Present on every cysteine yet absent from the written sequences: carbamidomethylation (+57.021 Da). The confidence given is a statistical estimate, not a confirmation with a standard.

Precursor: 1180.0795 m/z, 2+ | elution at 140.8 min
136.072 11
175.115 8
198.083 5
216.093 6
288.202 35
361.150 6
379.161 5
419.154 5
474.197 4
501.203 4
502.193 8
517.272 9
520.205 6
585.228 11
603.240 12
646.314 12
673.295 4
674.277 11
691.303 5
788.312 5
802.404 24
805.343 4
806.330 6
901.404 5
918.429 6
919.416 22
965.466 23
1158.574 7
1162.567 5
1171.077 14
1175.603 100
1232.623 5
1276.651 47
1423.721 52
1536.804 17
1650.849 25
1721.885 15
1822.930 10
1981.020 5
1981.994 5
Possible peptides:
1. QSYGTTANLFTPIYGVENDLR: almost certain
Modified residues: none
Calculated mass: 2358.1492 Da
Error: -2.0 ppm
Explained intensity: 80%
Backbone bonds with an ion: 13 of 20
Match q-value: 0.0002
Measured neutral mass: 2358.144 Da
Fragment matches: 288.202 (y2) | 517.272 (y4) | 646.314 (y5) | 802.404 (y7) | 965.466 (y8) | 1175.603 (y10) | 1276.651 (y11) | 1423.721 (y12) | 1536.804 (y13) | 1650.849 (y14) | 1721.885 (y15) | 1822.930 (y16) | 379.161 (b3) | 1158.574 (y10-NH3) | 361.150 (b3-H2O) | 419.154 (b4-NH3) | 520.205 (b5-NH3) | 691.303 (b7-H2O) | 805.343 (b8-H2O) | 806.330 (b8-NH3) | 918.429 (b9-H2O) | 919.416 (b9-NH3) | 1171.077 (precursor-H2O++)

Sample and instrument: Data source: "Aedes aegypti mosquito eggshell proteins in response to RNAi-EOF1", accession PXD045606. Species of origin: Aedes aegypti aegypti. Experimental condition: material: eggshell from mature ovarian follicles; extract: 6 M guanidine hydrochloride extraction, gel band; time: 4 days after blood meal. Protein digestion was performed with trypsin. Instrument of acquisition: Q Exactive Plus.